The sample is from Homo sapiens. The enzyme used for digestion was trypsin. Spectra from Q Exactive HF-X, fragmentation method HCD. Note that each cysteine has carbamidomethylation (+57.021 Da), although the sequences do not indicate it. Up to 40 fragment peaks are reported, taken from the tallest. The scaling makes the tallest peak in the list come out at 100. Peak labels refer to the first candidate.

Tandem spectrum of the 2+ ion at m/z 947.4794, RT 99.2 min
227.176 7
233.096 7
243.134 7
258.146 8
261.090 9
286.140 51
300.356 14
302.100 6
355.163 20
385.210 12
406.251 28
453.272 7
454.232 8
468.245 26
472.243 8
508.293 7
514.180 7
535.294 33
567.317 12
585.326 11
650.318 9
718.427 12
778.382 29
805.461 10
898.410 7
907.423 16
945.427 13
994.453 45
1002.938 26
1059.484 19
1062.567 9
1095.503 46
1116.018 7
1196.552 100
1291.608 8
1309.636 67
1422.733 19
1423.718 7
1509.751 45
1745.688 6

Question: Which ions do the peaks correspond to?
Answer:
- 406.251: y3
- 535.294: y4
- 650.318: y5
- 778.382: y7
- 907.423: y8
- 994.453: y9
- 1095.503: y10
- 1196.552: y11
- 1309.636: y12
- 1422.733: y13
- 1509.751: y14
- 286.140: b3
- 385.210: b4
- 472.243: b5
- 585.326: b6
- 454.232: b5-H2O
- 567.317: b6-H2O
- 258.146: a3
- 227.176: int. LL
- 355.163: int. EPQ

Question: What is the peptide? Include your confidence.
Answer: DGLVSLLTTSEGADEPQR[Label:13C(6)] (confidence 99%)

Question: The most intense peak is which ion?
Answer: That peak, m/z 1196.552, is y11: the last 11 residues (TTSEGADEPQR), charge 1+.

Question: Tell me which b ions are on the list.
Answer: b3, b4, b5 and b6.

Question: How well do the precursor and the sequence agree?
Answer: The mass error is +1.0 ppm, as the calculated m/z is 947.4784.